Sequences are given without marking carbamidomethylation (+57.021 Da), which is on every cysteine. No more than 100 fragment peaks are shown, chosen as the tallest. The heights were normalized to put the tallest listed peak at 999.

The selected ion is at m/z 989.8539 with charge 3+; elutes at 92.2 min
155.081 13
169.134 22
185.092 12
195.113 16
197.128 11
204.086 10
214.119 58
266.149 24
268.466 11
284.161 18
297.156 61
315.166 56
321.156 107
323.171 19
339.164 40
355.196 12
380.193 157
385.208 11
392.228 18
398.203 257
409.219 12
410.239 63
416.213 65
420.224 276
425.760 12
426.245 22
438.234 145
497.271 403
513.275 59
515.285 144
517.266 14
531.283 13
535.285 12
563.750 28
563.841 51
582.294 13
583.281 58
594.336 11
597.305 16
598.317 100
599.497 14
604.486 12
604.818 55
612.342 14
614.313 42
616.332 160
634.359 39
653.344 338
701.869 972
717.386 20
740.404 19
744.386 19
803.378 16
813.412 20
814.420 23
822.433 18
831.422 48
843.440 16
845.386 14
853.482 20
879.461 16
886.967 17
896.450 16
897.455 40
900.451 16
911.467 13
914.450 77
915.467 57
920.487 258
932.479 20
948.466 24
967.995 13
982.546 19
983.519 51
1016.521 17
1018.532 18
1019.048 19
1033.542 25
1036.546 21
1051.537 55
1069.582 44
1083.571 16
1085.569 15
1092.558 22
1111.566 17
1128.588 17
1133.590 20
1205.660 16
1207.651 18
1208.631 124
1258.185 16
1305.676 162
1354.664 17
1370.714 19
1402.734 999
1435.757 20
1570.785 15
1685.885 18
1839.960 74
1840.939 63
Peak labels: 426.25 y4, 513.28 y5, 612.34 y6, 740.40 y7, 853.48 y8, 982.55 y9, 1111.57 y10, 1208.63 y11, 604.82 y11++, 1305.68 y12, 653.34 y12++, 1402.73 y13, 701.87 y13++, 1685.89 y16, 843.44 y16++, 1839.96 y18, 920.49 y18++, 1018.53 y20++, 214.12 b2, 315.17 b3, 416.21 b4, 515.29 b5, 616.33 b6, 744.39 b7, 831.42 b8, 932.48 b9, 1128.59 b11, 409.22 y4-NH3, 594.34 y6-H2O, 911.47 y18-H2O++, 297.16 b3-H2O, 398.20 b4-H2O, 497.27 b5-H2O, 598.32 b6-H2O, 813.41 b8-H2O, 914.45 b9-H2O, 155.08 int. PG, 169.13 int. PV-CO, 185.09 int. PS, 195.11 int. PP, 197.13 int. PV, 266.15 int. PSV-H2O, 284.16 int. PSV, 339.16 int. PGPS, 385.21 int. STPV, 438.23 int. PGPSV, 535.29 int. PVPGPS
Candidates:
1. [Carbamyl]-AVTTVTQSTPVPGPSVPPPEELQVSPGPR 0.99
Formula: C130H211N35O44 | Monoisotopic mass: 2966.5349 Da | Mass error: +1.7 ppm | Cleavages seen: 20 of 28 | Protein match: Host cell factor 1 (HCFC1, P51610) | Protein positions: 1483-1511 | Observed mass: 2966.540 Da | Order not fixed by the main ion series: A1-V2, P10-V11, P12-G13, P14-V16, P26-R29

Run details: Organism(s): Homo sapiens. Sample details: strain: NB4; material: cells; medium: RPMI-1640; method: label-free nanoLC-MS/MS, Q Exactive, Top10 HCD. The digesting enzyme was trypsin. Precursors were fragmented using HCD.